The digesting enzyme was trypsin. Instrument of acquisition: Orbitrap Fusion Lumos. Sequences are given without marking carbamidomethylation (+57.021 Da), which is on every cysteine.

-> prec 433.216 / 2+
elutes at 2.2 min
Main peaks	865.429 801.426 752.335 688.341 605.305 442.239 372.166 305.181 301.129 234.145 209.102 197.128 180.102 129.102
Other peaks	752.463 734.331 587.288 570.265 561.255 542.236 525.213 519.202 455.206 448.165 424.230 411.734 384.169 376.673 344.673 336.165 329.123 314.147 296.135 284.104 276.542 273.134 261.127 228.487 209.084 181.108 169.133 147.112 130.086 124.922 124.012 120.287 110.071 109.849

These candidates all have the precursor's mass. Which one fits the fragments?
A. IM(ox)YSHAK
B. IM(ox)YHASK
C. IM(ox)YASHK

(B)
Counting the matched b and y ions gives 6 for A, 9 for B and 6 for C.

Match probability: 0.99
Fragment annotation: imm H at 110.071 | y1-H2O at 129.102 | y1-NH3 at 130.086 | y1 at 147.112 | b2-CH4SO at 197.128 | y2 at 234.145 | b2 at 261.127 | internal HAS at 296.135 | y3 at 305.181 | y6-CH4SO 2+ at 344.673 | internal YHA at 372.166 | y6 2+ at 376.673 | y4-H2O at 424.230 | y4 at 442.239 | internal M(ox)YH at 448.165 | internal M(ox)YHA at 519.202 | b4 at 561.255 | y5-H2O at 587.288 | y5 at 605.305 | y6-CH4SO at 688.341 | y6-H2O at 734.331 | y6 at 752.335